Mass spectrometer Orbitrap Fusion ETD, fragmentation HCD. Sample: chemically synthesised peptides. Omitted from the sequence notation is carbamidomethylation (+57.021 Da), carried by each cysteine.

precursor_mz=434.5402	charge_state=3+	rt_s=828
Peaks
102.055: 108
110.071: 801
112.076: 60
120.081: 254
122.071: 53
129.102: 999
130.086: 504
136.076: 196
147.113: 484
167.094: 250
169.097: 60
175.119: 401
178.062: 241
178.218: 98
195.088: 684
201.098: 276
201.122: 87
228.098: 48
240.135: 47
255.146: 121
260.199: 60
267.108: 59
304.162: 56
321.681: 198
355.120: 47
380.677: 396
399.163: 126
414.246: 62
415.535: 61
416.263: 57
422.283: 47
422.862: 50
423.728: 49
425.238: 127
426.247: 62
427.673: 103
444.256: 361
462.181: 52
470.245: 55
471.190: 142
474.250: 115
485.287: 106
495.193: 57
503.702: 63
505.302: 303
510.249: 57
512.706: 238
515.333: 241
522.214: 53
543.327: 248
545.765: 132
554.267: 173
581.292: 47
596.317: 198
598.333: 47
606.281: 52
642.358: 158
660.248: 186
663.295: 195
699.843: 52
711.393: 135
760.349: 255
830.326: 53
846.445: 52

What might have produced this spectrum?
GHCTGFHGSTLK [99%]

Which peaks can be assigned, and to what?
147.113 y1
260.199 y2
505.302 y5
642.358 y6
321.681 y6^2+
846.445 y8
423.728 y8^2+
474.250 y9^2+
554.267 y10^2+
415.535 y11^3+
195.088 b2
355.120 b3
178.062 b3^2+
660.248 b6
399.163 b7^2+
427.673 b8^2+
471.190 b9^2+
129.102 y1-H2O
130.086 y1-NH3
545.765 y10-NH3^2+
462.181 b9-H2O^2+
512.706 b10-H2O^2+
167.094 a2
110.071 H immonium
120.081 F immonium